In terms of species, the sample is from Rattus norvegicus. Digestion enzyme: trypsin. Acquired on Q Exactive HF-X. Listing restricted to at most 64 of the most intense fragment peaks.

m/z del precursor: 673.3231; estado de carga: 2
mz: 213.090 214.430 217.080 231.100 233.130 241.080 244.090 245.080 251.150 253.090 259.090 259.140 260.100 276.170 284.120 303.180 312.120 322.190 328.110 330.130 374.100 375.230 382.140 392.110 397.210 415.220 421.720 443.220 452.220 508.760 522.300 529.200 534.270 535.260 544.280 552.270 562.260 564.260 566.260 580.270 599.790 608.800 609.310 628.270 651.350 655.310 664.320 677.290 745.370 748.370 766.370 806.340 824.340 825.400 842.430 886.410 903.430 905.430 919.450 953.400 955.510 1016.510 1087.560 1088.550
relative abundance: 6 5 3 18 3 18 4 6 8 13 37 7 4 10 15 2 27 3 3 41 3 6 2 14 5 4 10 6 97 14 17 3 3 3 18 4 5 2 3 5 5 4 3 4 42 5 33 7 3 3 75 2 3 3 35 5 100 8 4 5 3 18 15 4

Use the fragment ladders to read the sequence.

The neutral mass of the precursor (m/z 673.3231, 2+) is 1344.632 Da.

y series | from C-terminus | start H2O + H+ (19.018):
y2 276.170: +257.152 = perhaps E + K, or R + T (order unknown)
y3 375.230: +99.060 = V
y4 522.300: +147.070 = F
y5 651.350: +129.050 = E
y6 766.370: +115.020 = D
y7 903.430: +137.060 = H
y8 1016.510: +113.080 = L/I
y9 1087.560: +71.050 = A
How far from the last y ion to MH+? 258.08 = perhaps E + E

From a start of one proton (1.007), the b ions read from the N-terminal end:
b2 259.090: +258.083 = perhaps E + E
b3 330.130: +71.040 = A
b4 443.220: +113.090 = L/I
b5 580.270: +137.050 = H
b7 824.340: +244.070 = perhaps D + E, or M(+15.99) + P (order unknown)

Reading, N- to C-terminus: [gap 258.083]ALHDEFV[gap 257.152] (unresolved stretches are given as masses). L = Leu or Ile.

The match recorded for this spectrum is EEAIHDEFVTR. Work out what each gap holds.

- EE: calculated 258.085, observed 258.083
- TR: calculated 257.149, observed 257.152
The peptide's calculated mass is 1344.631 Da.

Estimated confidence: 99%
What each peak is:
ion	m/z
y(7)	903.430
y(7) 2+	452.220
y(6)	766.370
y(5)	651.350
b(3)	330.130
b(2)	259.090
precursor-H2O 2+	664.320
b(3)-H2O	312.120
a(2)	231.100
y(9) 2+	544.280
y(8)	1016.510
b(2)-H2O	241.080
y(4)	522.300
y(9)	1087.560
y(8) 2+	508.760
int. HD	253.090
y(2)	276.170
int. IH	251.150
y(2)-NH3	259.140
b(6)-H2O	677.290
b(4)	443.220
y(3)	375.230
y(7)-NH3	886.410
y(10)-H2O 2+	599.790
b(5)	580.270
b(8)-H2O	953.400
b(5)-H2O	562.260
y(10) 2+	608.800
a(4)	415.220
b(7)	824.340
y(6)-H2O	748.370
int. HDEF	529.200
b(7)-H2O	806.340